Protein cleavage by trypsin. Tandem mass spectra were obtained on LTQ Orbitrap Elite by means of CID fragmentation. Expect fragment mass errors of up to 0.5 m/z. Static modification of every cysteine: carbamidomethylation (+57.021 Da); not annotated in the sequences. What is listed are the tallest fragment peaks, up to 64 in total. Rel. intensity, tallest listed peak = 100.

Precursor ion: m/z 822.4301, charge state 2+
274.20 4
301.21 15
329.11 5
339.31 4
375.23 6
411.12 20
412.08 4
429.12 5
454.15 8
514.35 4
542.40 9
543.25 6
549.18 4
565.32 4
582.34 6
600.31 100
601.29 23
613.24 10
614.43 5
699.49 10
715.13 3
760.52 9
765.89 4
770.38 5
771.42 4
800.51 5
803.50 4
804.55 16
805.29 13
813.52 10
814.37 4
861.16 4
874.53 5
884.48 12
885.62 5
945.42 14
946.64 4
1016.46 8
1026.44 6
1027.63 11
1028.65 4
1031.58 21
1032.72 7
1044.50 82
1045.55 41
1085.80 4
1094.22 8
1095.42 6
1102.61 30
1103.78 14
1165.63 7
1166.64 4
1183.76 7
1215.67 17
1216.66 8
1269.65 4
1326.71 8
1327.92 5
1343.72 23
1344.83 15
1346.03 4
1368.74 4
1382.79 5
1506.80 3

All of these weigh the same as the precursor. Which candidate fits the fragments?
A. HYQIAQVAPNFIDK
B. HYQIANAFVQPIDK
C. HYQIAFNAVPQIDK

Which one? C, HYQIAFNAVPQIDK. Matched b and y ions per candidate: 13 for A, 16 for B and 20 for C.

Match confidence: confident
Identified fragments: b2 (301.21), y3 (375.23), b3-18 (411.12), b3 (429.12), a4 (514.35), b4 (542.40), y5-18 (582.34), y5 (600.31), y5 isotope (601.29), b5 (613.24), b5 isotope (614.43), y6 (699.49), b6 (760.52), y7 (770.38), precursor-18^2+ (813.52), b7 (874.53), y8 (884.48), y8 isotope (885.62), b8 (945.42), a9 (1016.46), b9-18 (1026.44), y9 (1031.58), y9 isotope (1032.72), b9 (1044.50), b9 isotope (1045.55), y10 (1102.61), y10 isotope (1103.78), y11 (1215.67), y11 isotope (1216.66), b11 (1269.65), y12-17 (1326.71), y12 (1343.72), y12 isotope (1344.83), b12 (1382.79), y13 (1506.80)